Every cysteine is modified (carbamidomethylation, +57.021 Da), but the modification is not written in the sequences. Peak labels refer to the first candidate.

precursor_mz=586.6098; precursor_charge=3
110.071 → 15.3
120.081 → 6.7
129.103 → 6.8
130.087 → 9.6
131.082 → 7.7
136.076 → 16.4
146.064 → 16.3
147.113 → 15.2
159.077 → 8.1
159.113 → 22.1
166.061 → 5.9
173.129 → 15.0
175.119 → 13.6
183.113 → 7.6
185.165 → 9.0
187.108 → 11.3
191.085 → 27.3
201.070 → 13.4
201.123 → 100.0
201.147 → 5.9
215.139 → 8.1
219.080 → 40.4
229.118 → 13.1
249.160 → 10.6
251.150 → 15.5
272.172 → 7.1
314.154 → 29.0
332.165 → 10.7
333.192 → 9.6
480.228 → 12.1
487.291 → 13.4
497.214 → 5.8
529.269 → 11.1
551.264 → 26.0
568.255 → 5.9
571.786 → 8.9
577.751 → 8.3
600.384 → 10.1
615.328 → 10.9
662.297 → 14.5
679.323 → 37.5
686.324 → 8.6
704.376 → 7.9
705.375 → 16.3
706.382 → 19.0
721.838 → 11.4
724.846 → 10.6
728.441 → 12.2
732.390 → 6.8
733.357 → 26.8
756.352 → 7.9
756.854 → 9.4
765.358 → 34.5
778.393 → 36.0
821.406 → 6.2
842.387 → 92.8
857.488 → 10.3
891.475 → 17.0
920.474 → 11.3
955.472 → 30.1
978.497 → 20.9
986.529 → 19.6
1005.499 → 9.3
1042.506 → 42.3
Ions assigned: 175.12 y_1; 201.15 y_3^2; 891.48 y_7; 1005.50 y_8; 571.79 y_9^2; 686.32 y_11^2; 721.84 y_12^2; 765.36 y_13^2; 229.12 b_2; 733.36 y_13-64^2; 756.35 y_13-18^2; 756.85 y_13-17^2; 201.12 a_2; 110.07 immonium H
Candidate: DLSANDHNDDIM[Oxidation]LIR
Assignment confidence: 0.99
Modified residues: oxidation on M12; Calculated monoisotopic mass: 1756.8050 Da; Precursor error: +1.5 ppm; Cleavages seen: 8 of 14; Source protein: Kallikrein-9 (KLK9, Q9UKQ9); Location: 102-116; Protein's organism: Homo sapiens

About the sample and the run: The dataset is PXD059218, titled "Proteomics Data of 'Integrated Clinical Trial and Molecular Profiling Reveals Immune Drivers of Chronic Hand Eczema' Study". Source organism: Homo sapiens. Experimental condition: material: skin. Digestion protease: trypsin. For these measurements the instrument was Orbitrap Exploris 480 and fragmentation was done by HCD.